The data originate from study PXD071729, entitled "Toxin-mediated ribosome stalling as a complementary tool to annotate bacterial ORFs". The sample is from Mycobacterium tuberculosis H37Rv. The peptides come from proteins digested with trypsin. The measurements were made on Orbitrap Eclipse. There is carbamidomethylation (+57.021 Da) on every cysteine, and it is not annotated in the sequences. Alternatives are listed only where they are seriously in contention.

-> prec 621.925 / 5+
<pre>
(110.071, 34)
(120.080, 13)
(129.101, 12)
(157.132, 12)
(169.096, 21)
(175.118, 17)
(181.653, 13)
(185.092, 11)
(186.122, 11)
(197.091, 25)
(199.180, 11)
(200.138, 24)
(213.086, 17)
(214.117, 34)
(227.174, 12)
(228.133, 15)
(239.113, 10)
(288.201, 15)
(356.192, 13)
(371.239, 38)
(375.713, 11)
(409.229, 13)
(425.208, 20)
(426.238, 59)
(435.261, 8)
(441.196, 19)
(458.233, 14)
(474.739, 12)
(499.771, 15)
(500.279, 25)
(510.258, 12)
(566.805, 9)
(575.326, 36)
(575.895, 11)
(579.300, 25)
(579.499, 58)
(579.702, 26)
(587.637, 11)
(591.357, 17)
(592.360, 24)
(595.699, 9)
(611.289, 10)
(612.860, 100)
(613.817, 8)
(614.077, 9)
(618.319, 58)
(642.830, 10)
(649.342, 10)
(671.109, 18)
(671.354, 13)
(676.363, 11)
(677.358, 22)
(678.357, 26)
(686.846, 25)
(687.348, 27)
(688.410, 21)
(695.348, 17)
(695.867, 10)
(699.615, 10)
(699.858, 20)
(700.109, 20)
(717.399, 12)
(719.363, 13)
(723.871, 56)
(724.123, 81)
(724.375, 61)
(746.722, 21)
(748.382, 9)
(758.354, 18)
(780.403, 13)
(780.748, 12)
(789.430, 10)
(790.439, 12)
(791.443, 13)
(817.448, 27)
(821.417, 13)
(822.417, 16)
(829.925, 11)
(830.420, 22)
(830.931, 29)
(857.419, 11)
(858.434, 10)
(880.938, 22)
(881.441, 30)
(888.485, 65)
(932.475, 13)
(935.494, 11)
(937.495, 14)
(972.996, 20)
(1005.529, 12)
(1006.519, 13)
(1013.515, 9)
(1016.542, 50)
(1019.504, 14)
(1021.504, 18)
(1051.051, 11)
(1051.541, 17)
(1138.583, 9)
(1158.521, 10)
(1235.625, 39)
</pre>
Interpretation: VNPDLDLTHGVAITSSIHPTADTHIEPVR
How sure: 99%
Alternatives: none
Elemental formula: C135H217N39O45
Calculated mass: 3104.5891 Da
Taxon: Mycobacterium tuberculosis
Observed mass: 3104.589 Da
Fragment assignments:
ion	m/z
imm H	110.07
y1	175.12
y3²⁺	186.12
b2-NH3	197.09
b2	214.12
y3	371.24
y6²⁺	375.71
int SSIH	425.21
y7²⁺	426.24
int PDLD	441.20
y12³⁺	458.23
y8-H2O²⁺	474.74
y4	500.28
y9-H2O²⁺	510.26
y27⁵⁺	579.30
y27⁵⁺ isotope	579.50
y27⁵⁺ 2nd isotope	579.70
y16³⁺	587.64
y11²⁺	618.32
y12²⁺	686.85
y12²⁺ isotope	687.35
b14²⁺	723.87
b14²⁺ isotope	724.38
y21³⁺	746.72
y22³⁺	780.40
y15-H2O²⁺	821.42
y15²⁺	830.42
y16²⁺	880.94
y16²⁺ isotope	881.44
y26³⁺	932.48
y17²⁺	937.50
y18²⁺	973.00
y20²⁺	1051.05
y10	1138.58
y11	1235.63
Likely co-fragmented peptide: NLQAEIGFPVR (2+), giving b2 228.13, b3 356.19, y5 575.33, y6 688.41, y7 817.45, y8 888.49, y9 1016.54